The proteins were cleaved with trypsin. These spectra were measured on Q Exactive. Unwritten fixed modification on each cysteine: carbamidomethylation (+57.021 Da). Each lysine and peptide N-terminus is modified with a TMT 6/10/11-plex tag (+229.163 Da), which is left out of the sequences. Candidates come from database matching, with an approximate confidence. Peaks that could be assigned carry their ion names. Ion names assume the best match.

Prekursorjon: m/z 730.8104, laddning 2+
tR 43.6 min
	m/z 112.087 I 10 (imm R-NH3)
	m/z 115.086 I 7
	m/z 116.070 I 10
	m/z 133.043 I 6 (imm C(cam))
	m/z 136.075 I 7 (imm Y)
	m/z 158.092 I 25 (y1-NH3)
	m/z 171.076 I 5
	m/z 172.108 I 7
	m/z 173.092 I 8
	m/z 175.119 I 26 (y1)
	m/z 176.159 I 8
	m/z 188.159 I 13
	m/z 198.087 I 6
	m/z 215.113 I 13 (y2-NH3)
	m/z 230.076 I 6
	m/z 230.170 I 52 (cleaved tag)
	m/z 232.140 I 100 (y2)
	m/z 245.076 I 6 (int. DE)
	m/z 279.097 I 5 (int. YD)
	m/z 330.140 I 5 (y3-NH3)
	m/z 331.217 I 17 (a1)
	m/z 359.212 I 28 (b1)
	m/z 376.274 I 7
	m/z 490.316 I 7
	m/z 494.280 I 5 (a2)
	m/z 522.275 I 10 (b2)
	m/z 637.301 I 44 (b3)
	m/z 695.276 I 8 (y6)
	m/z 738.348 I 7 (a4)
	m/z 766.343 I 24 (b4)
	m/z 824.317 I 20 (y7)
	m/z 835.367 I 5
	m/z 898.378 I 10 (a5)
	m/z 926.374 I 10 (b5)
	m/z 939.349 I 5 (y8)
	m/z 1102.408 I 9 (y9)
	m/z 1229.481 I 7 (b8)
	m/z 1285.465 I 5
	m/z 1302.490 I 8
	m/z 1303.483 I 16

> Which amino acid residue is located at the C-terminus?
Arginine, R.

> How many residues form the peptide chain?
A total of 10 residues.

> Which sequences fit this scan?
EYDECTSDGR - firm

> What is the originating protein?
Protein sel-1 homolog 1 (SEL1L, Q9UBV2), residues 137 to 146.

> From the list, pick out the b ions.
b1, b2, b3, b4, b5 and b8.